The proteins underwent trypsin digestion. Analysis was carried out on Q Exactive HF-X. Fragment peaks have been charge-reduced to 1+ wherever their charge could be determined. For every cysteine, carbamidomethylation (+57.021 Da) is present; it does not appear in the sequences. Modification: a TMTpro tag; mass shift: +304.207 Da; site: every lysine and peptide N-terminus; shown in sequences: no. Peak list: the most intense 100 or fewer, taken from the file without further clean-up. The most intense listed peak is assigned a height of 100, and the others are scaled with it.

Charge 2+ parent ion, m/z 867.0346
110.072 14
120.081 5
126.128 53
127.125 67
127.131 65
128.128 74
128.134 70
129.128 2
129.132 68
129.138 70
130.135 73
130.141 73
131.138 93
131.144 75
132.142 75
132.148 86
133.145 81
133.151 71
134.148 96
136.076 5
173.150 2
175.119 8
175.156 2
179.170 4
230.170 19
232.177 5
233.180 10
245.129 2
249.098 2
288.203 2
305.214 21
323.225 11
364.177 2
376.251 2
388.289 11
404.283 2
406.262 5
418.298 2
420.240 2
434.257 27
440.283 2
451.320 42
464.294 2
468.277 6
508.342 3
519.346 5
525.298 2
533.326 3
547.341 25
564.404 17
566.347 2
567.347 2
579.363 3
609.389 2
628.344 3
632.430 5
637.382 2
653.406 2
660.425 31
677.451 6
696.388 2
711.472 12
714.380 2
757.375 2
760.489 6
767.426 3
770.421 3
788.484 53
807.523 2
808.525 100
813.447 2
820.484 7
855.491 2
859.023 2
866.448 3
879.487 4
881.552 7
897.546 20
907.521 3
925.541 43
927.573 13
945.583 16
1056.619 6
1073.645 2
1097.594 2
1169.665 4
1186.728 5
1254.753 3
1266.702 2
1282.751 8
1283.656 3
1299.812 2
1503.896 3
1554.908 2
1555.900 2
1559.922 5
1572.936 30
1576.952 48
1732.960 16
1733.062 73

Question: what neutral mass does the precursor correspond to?
In daltons, 1732.055, from (m/z − 1.00728) × 2.

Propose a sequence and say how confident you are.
{"ELLQHPFLK": 0.99}

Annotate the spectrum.
  808.525 y4
  134.148 tag reporter
  131.138 tag reporter
  132.148 tag reporter
  133.145 tag reporter
  131.144 tag reporter
  132.142 tag reporter
  128.128 tag reporter
  130.141 tag reporter
  130.135 tag reporter
  1733.062 p
  133.151 tag reporter
  129.138 tag reporter
  128.134 tag reporter
  129.132 tag reporter
  127.125 tag reporter
  127.131 tag reporter
  788.484 b4
  126.128 tag reporter
  925.541 b5
  451.320 y1
  660.425 b3
  434.257 b1
  547.341 b2
  305.214 intact tag
  897.546 a5
  564.404 y2
  945.583 y5
  110.072 imm. H
  711.472 y3
  1282.751 b8
  760.489 a4
  1056.619 y6-NH3
  120.081 imm. F
  406.262 a1
  632.430 a3
  519.346 a2
  1186.728 y7
  1169.665 b7
  1254.753 a8
  245.129 internal-PF
  129.128 tag reporter
  1299.812 y8
  1073.645 y6

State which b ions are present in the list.
b1, b2, b3, b4, b5, b7 and b8.

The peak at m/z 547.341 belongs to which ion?
That's b2 at m/z 547.341, in other words the first 2 residues (EL), charge 1+.

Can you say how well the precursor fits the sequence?
Theoretical m/z = 867.0339, thus error = +0.8 ppm.

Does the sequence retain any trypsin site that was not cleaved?
Count: 0.